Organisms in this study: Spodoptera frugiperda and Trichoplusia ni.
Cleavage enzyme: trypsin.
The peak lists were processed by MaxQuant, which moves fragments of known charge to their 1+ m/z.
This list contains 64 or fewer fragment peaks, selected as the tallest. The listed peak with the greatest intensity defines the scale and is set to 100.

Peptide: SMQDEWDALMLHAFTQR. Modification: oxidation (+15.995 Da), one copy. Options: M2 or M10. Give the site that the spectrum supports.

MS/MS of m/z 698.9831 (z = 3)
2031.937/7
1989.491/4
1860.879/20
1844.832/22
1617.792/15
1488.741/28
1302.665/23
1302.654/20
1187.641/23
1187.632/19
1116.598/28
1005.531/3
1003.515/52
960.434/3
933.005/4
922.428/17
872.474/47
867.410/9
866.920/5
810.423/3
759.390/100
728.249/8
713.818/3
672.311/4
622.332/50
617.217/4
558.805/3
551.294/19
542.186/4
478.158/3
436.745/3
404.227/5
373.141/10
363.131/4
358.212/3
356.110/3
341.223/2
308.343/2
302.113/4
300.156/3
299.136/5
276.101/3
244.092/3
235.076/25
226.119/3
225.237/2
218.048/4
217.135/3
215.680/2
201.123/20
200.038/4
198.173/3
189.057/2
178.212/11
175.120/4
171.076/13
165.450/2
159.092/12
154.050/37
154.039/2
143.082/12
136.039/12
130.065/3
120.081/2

The ions y_8 at 1003.515, y_9 at 1116.598 and y_12 at 1488.741 fit M2 and not M10. The modified residue is M2: SM[Oxidation]QDEWDALMLHAFTQR.

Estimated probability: 99%
Ions assigned: 120.08 imm F; 159.09 imm W; 171.08 b_2-CH4SO; 175.12 y_1; 235.08 b_2; 244.09 internal QD; 276.10 internal M[Oxidation]Q; 299.14 b_3-CH4SO; 300.16 internal DAL; 302.11 internal WD; 363.13 b_3; 404.23 y_3; 436.75 y_7^2; 478.16 b_4; 551.29 y_4; 558.81 y_9^2; 622.33 y_5; 759.39 y_6; 866.92 y_14^2; 872.47 y_7; 922.43 y_15-NH3^2; 1003.52 y_8; 1116.60 y_9; 1187.63 y_10; 1302.67 y_11; 1488.74 y_12; 1617.79 y_13; 1860.88 y_15